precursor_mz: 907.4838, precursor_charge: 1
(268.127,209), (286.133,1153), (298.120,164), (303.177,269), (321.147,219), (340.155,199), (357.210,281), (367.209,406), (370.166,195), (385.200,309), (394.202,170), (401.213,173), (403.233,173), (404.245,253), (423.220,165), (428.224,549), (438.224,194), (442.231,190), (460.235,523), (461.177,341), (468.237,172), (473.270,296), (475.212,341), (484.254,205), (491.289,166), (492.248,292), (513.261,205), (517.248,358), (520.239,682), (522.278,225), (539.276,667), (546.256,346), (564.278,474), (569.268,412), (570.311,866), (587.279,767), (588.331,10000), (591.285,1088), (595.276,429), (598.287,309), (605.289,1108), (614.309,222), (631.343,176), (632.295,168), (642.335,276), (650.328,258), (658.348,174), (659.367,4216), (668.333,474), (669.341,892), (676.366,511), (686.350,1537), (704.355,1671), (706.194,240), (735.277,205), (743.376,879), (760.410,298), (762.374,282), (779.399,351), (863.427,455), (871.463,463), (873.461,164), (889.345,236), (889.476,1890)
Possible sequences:
  FTAPSTVGK, probability 0.99
Modifications: none | Elemental formula: C41H66N10O13 | Calculated mass: 906.4811 Da | Error: -5.0 ppm | Intensity explained: 59% | Cleavages seen: 6 of 8 | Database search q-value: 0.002 | Taxon: Homo sapiens | Neutral mass: 906.477 Da | Order taken from the database: P4-S5, G8-K9
Peak assignments: y4 404.245; y6 588.331; y7 659.367; y8 760.410; b6 605.289; b7 704.355; y5-H2O 473.270; y7-NH3 642.335; b6-H2O 587.279; b7-H2O 686.350; a7 676.366; precursor-H2O 889.476; internal PST-H2O 268.127; internal PST 286.133; internal PSTV 385.200; internal PSTVG 442.231

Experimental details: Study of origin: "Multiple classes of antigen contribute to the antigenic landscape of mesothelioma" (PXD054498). The sample analysed here came from Homo sapiens. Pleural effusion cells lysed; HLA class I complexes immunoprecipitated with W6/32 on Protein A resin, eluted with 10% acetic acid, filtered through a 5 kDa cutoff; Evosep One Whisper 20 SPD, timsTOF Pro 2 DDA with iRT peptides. Experimental condition: material: pleural effusion cells; clinical group: epithelioid malignant pleural mesothelioma; extract: HLA class I peptides (W6/32 immunoprecipitation). Enzyme field: none; sample not digested. Acquired on Bruker Daltonics timsTOF series.